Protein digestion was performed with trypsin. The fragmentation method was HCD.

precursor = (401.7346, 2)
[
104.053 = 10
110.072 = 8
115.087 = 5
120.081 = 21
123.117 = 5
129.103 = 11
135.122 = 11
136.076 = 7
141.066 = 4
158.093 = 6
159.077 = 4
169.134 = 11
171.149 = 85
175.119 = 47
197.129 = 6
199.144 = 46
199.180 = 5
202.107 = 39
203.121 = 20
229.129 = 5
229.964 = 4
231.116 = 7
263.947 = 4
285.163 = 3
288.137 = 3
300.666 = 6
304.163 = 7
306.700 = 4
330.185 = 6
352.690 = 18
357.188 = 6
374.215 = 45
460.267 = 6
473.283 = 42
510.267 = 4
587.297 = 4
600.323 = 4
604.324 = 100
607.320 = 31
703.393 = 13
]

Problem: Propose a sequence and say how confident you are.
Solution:
  VVMVGAAR: very high, 99%

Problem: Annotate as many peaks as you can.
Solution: 175.119 y1 +R, 374.215 y4 +GAA, 473.283 y5 +V, 604.324 y6 +M, 703.393 y7 +V, 199.144 b2 +VV, 330.185 b3 +M, 158.093 y1-NH3, 229.129 y2-NH3, 357.188 y4-NH3, 587.297 y6-NH3, 171.149 a2, 203.121 int(VM-CO), 231.116 int(VM), 288.137 int(MVG), 104.053 imm. M